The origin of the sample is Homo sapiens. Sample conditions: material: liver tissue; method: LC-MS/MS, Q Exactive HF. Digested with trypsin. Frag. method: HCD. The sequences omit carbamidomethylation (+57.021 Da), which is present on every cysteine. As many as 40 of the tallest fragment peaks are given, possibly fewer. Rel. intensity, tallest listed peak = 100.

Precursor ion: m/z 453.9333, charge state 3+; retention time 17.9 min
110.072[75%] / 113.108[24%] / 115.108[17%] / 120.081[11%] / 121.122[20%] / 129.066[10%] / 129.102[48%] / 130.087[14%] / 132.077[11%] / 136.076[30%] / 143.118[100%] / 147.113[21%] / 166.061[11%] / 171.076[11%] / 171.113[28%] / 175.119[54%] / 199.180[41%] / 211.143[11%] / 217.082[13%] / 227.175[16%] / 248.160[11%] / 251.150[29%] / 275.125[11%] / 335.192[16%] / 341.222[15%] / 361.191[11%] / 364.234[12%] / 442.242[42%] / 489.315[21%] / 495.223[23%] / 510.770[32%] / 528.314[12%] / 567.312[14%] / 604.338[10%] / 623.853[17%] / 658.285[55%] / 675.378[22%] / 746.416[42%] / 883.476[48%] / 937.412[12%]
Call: ILLHHAAN[Deamidated]SVKR (confidence 99%)
Calculated mass: 1358.7783 Da | Error: -0.1 ppm | Cleavages seen: 9 of 11 | Protein: Succinate-semialdehyde dehydrogenase, mitochondrial (ALDH5A1, P51649) | Residues: 291-302
Identified fragments:
  110.07 immonium H
  175.12 y1
  883.48 y8
  746.42 y7
  442.24 y8^2
  199.18 a2
  510.77 y9^2
  251.15 int LH
  675.38 y6
  489.32 y4
  623.85 y11^2
  227.18 b2
  567.31 y10^2
  364.23 int LLH
  275.13 int HH
  604.34 y5